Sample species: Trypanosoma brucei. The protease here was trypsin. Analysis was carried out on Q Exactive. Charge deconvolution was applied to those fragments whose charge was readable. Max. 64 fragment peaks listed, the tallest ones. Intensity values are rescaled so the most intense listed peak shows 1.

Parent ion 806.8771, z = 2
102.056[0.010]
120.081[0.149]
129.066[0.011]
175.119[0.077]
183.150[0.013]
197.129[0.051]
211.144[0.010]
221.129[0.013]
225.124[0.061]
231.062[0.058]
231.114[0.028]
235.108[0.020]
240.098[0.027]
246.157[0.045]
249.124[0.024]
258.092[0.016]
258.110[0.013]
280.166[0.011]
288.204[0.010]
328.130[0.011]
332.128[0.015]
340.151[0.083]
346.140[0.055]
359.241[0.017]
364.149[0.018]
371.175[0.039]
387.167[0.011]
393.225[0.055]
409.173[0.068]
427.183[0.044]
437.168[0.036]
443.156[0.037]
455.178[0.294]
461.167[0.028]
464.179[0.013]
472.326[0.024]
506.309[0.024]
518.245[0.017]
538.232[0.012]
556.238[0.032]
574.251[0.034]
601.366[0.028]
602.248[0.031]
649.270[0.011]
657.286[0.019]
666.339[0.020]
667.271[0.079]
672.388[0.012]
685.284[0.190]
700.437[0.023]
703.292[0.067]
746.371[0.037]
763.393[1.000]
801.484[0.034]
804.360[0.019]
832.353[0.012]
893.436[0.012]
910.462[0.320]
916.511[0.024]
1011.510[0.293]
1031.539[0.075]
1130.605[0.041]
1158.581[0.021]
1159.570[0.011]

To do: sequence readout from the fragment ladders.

The precursor is at m/z 806.8771, its charge is 2+, and its neutral mass is 1611.740 Da.

y-ion ladder, read starting at the C-terminus, from H2O plus a proton (19.018):
y1 175.119: +156.101 = R
y2 246.157: +71.038 = A
y3 393.225: +147.068 = F
y4 506.309: +113.084 = L/I
y5 666.339: +160.030 = C(+57.02)
y6 763.393: +97.054 = P
y7 910.462: +147.069 = F
y8 1011.510: +101.048 = T
y9 1158.581: +147.071 = F
Spacing between the final y ion and MH+: 454.17 = a stretch of undetermined residues

b series, N-terminal residue first, counted from a proton (1.007):
b 225.124: +224.117 = a stretch of undetermined residues
b 340.151: +115.027 = D
b 455.178: +115.027 = D
b 602.248: +147.070 = F
b 703.292: +101.044 = T

Result: (224.117 Da)DDFTFPC[Carbamidomethyl]LFAR, incomplete where a mass is shown. Each L may be isoleucine.

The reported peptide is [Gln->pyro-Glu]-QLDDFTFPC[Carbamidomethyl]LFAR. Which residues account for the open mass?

224.117 Da is [Gln->pyro-Glu]-QL, whose residues add up to 224.116.
The peptide's calculated mass is 1611.739 Da.

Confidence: 0.99
Annotated peaks: F immonium (120.08) | y1 (175.12) | a2 (197.13) | FT-CO internal (221.13) | b2 (225.12) | DD internal (231.06) | FT-H2O internal (231.11) | y2 (246.16) | FT internal (249.12) | PC[Carbamidomethyl] internal (258.09) | b3 (340.15) | DFT-H2O internal (346.14) | DFT internal (364.15) | PC[Carbamidomethyl]L internal (371.18) | y3 (393.23) | a4 (427.18) | b4-H2O (437.17) | b4 (455.18) | y4 (506.31) | FPC[Carbamidomethyl]L internal (518.25) | a5 (574.25) | b5 (602.25) | y5 (666.34) | b6-H2O (685.28) | b6 (703.29) | y6-NH3 (746.37) | y6 (763.39) | b7-H2O (832.35) | y7-NH3 (893.44) | y7 (910.46) | y8 (1011.51) | y9 (1158.58)